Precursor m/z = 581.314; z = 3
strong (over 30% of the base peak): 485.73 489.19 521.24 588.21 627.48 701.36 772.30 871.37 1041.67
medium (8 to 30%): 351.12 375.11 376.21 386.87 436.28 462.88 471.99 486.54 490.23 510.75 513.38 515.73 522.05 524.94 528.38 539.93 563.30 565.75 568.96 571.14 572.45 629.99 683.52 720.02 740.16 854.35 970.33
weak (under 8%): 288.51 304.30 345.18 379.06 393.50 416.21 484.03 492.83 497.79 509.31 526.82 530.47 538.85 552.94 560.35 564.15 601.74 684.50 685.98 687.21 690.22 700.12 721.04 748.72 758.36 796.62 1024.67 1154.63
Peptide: MNVLNDALVAIVNAER (confidence 0.99)
PTMs: none | Intensity explained: 71% | Bond coverage: 10 of 15 | From protein: 40S ribosomal protein S15a (PAPYR_7489, A0ABQ8UJZ8) | Organism: Paratrimastix pyriformis | Precursor neutral mass: 1740.920 Da
Fragment annotation: 345.18 = b3, 351.12 = y6 2+, 375.11 = y3, 386.87 = y7 2+, 436.28 = y8 2+ or b8 2+, 485.73 = b9 2+, 489.19 = y4, 490.23 = y4 isotope, 492.83 = y9 2+, 521.24 = b10 2+, 528.38 = y10 2+, 568.96 = b11-H2O 2+, 571.14 = y5-NH3, 572.45 = b5, 588.21 = y5, 627.48 = b12 2+, 687.21 = b6, 701.36 = y6, 720.02 = b14 2+, 758.36 = b7, 772.30 = y7, 854.35 = b8-NH3 or y8-NH3, 871.37 = y8 or b8, 970.33 = b9, 1041.67 = b10, 1154.63 = b11

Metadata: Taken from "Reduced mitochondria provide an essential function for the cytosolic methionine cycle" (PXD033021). Organism of origin: Paratrimastix pyriformis. Recorded for this sample: material: cells; tmt channels: differential centrifugation subcellular fractions (LOPIT). The digestion used trypsin. Run on Orbitrap Fusion, fragmented with CID. Low-resolution MS/MS; allow 0.5 m/z on fragment masses.